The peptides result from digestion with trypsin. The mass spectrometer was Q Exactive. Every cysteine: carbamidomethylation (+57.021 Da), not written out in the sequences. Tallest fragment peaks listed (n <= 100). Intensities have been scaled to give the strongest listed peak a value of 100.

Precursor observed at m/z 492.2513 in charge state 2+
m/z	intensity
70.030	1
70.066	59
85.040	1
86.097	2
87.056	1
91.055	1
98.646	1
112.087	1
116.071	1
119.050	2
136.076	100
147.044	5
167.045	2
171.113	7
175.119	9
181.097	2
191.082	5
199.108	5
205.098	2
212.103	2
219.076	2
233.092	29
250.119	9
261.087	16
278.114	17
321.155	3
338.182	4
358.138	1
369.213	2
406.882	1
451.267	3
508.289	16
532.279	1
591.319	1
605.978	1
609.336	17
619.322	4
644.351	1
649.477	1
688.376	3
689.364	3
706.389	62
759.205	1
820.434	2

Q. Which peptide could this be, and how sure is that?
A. YNPTGLYR
Probability: 99%

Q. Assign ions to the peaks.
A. y(1) 175.119, y(2) 338.182, y(3) 451.267, y(4) 508.289, y(5) 609.336, y(6) 706.389, y(7) 820.434, b(2) 278.114, y(2)-NH3 321.155, y(5)-H2O 591.319, y(6)-H2O 688.376, y(6)-NH3 689.364, b(2)-NH3 261.087, b(3)-NH3 358.138, a(2) 250.119, internal-GL 171.113, internal-PT-H2O 181.097, internal-PT 199.108, internal-NP 212.103, internal-PTGL 369.213, internal-PTGLY 532.279, imm(P) 70.066, imm(L/I) 86.097, imm(N) 87.056, imm(R-NH3) 112.087, imm(Y) 136.076

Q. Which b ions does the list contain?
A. b2.

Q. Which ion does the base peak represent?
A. It is imm(Y) at m/z 136.076: the immonium ion of tyrosine.

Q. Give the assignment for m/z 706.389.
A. m/z 706.389 is due to y(6), that is, the last 6 residues (PTGLYR), charge 1+.